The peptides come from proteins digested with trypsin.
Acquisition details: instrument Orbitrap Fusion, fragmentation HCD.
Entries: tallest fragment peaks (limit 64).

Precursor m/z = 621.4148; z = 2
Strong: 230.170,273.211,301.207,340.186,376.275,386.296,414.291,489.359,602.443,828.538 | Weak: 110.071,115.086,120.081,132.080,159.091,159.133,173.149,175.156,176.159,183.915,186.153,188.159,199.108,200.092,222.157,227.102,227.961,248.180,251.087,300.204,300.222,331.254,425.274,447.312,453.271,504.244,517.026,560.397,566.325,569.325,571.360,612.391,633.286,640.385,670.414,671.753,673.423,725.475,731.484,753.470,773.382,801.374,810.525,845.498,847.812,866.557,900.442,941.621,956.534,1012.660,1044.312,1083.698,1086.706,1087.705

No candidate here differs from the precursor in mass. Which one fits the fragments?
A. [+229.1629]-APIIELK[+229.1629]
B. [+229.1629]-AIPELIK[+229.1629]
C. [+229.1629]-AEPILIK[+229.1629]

B

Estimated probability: 99%
Ions assigned: 199.108 [int(PE-CO)], 227.102 [int(PE)], 230.170 [whole tag], 273.211 [a1], 301.207 [b1], 340.186 [int(IPE)], 376.275 [y1], 386.296 [a2], 414.291 [b2], 453.271 [int(IPEL)], 489.359 [y2], 602.443 [y3], 612.391 [a4], 640.385 [b4], 725.475 [a5], 731.484 [y4], 753.470 [b5], 810.525 [y5-H2O], 828.538 [y5], 866.557 [b6], 941.621 [y6]